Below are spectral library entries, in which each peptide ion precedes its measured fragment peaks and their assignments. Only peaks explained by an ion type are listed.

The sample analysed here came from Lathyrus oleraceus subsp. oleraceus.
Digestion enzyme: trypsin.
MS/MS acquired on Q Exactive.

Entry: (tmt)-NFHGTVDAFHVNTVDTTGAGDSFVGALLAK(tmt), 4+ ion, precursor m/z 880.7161
#1 110.07 : 31 = H immonium
#2 120.08 : 48 = F immonium
#3 157.10 : 5 = internal VG
#4 159.08 : 4 = internal GT
#5 185.06 : 3 = internal DS-H2O
#6 186.09 : 3 = internal GAG
#7 203.07 : 4 = internal DS
#8 207.11 : 7 = internal SF-CO
#9 209.14 : 3 = internal HV-CO
#10 228.13 : 3 = internal VGA
#11 230.17 : 47 = cleaved tag
#12 235.11 : 6 = internal SF
#13 237.13 : 4 = internal HV
#14 242.08 : 3 = internal GDS-H2O
#15 242.15 : 5 = internal GAL
#16 244.09 : 3 = internal AGD
#17 260.09 : 7 = internal GDS
#18 301.11 : 5 = internal GAGD
#19 314.67 : 4 = b3++
#20 343.19 : 5 = b4++
#21 344.21 : 11 = b1+
#22 376.28 : 68 = y1+
#23 384.70 : 3 = b5-H2O++
#24 393.71 : 7 = b5++
#25 447.31 : 100 = y2+
#26 463.29 : 6 = a2+
#27 491.28 : 13 = b2+
#28 560.40 : 64 = y3+
#29 628.34 : 10 = b3+
#30 673.48 : 25 = y4+
#31 685.36 : 4 = b4+
#32 744.52 : 7 = y5+
#33 786.41 : 5 = b5+
#34 801.54 : 38 = y6+
#35 884.95 : 7 = b14++
#36 900.61 : 5 = y7+
#37 992.99 : 5 = b16++
#38 1000.51 : 47 = b7+
#39 1034.51 : 7 = b17-H2O++
#40 1071.54 : 47 = b8+
#41 1190.62 : 12 = a9+
#42 1218.61 : 54 = b9+
#43 1327.67 : 28 = a10+
#44 1355.67 : 70 = b10+
#45 1426.74 : 7 = a11+
#46 1454.73 : 38 = b11+
#47 1568.78 : 35 = b12+
#48 1651.82 : 51 = b13-H2O+
#49 1669.82 : 30 = b13+
#50 1750.89 : 21 = b14-H2O+
#51 1865.90 : 12 = b15-H2O+
#52 1883.92 : 76 = b15+
#53 2125.03 : 14 = b18-H2O+
#54 2214.08 : 12 = b19+
#55 2455.15 : 9 = b22-H2O+
Estimated confidence: 99%

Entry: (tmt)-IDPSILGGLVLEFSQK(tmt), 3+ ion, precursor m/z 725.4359
#1 120.08 : 14 = F immonium
#2 143.12 : 2 = internal LG-CO
#3 171.11 : 6 = internal LG
#4 185.16 : 6 = internal LV-CO
#5 201.12 : 2 = internal SI
#6 207.11 : 2 = internal FS-CO
#7 213.16 : 4 = internal LV
#8 215.14 : 7 = internal LE-CO
#9 228.13 : 14 = internal LGG
#10 230.17 : 40 = cleaved tag
#11 235.11 : 3 = internal FS
#12 243.13 : 8 = internal LE
#13 249.12 : 3 = internal EF-CO
#14 270.18 : 2 = internal GLV
#15 277.12 : 2 = internal EF
#16 315.26 : 5 = a1+
#17 342.20 : 2 = internal VLE
#18 343.25 : 11 = b1+
#19 376.28 : 39 = y1+
#20 458.28 : 59 = b2+
#21 487.31 : 10 = y2-NH3+
#22 504.33 : 17 = y2+
#23 574.34 : 4 = y3-NH3+
#24 591.37 : 46 = y3+
#25 614.37 : 4 = a4+
#26 624.35 : 21 = b4-H2O+
#27 642.37 : 36 = b4+
#28 720.42 : 3 = y4-H2O+
#29 727.45 : 20 = a5+
#30 737.44 : 9 = b5-H2O+
#31 738.44 : 42 = y4+
#32 755.45 : 83 = b5+
#33 849.47 : 4 = y5-H2O+
#34 867.48 : 12 = y5+
#35 868.53 : 25 = b6+
#36 925.56 : 32 = b7+
#37 954.59 : 4 = a8+
#38 980.56 : 18 = y6+
#39 982.58 : 100 = b8+
#40 1067.67 : 4 = a9+
#41 1095.66 : 31 = b9+
#42 1194.73 : 3 = b10+
Estimated confidence: 99%